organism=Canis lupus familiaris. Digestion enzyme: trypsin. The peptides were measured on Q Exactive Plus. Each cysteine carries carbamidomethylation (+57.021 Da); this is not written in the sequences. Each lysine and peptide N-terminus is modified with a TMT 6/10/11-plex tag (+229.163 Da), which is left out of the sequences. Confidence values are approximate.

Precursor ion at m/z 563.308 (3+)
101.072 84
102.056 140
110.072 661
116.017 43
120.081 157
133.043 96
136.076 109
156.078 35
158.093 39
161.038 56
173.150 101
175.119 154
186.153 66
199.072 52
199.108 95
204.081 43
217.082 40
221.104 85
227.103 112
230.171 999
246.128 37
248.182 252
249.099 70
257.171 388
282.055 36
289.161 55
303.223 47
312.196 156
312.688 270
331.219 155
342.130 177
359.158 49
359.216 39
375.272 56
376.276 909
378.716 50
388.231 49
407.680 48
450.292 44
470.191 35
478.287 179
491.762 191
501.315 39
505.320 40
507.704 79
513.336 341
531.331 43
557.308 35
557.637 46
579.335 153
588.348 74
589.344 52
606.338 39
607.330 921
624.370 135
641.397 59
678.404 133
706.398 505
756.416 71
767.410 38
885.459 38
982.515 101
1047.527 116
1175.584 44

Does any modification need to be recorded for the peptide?
The answer is no.

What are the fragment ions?
230.17 [whole tag], 607.33 [b3], 376.28 [y1], 110.07 [imm H], 706.40 [b4], 257.17 [y2²⁺], 513.34 [y2], 312.69 [y3-NH3²⁺], 491.76 [y6²⁺], 478.29 [b2], 342.13 [internal-PED], 120.08 [imm F], 331.22 [b1], 579.34 [a3], 102.06 [imm E], 624.37 [y3-NH3], 678.40 [a4], 1047.53 [b7], 227.10 [internal-PE], 982.52 [y6], 199.11 [internal-PE-CO], 101.07 [imm Q], 756.42 [y4], 641.40 [y3], 378.72 [y4²⁺], 303.22 [a1], 557.64 [parent-NH3³⁺], 450.29 [a2], 1175.58 [b8], 885.46 [y5], 557.31 [parent-H2O³⁺], 470.19 [internal-PEDQ]

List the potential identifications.
TFEVPEDQHK (very strong)

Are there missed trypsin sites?
Missed cleavages: none.

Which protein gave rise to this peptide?
Complement factor I (CFI, A0A8I3Q318), residues 186 to 195.